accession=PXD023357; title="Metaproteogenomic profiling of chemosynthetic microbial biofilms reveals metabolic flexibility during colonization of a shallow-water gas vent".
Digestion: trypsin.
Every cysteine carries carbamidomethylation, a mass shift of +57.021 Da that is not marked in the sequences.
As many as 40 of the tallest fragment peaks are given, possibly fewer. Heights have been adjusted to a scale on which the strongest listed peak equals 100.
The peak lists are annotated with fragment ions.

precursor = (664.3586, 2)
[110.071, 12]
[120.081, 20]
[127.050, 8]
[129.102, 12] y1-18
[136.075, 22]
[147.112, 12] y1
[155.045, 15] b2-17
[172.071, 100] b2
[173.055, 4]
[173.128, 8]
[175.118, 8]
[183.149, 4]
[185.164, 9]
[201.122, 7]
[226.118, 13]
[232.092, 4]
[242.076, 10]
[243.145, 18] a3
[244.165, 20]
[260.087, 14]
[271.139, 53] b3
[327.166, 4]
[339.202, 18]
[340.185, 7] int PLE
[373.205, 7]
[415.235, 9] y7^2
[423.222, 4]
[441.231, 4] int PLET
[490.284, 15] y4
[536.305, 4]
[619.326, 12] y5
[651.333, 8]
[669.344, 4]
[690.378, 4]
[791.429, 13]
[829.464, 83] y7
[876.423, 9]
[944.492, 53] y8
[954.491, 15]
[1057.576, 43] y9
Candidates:
1. GNVIDPLETIEK (prob. 0.99)
Calculated monoisotopic mass: 1326.7031 Da; Measured neutral mass: 1326.703 Da; Stretches of unproven order: G1-N2, P6-L7, T9-E11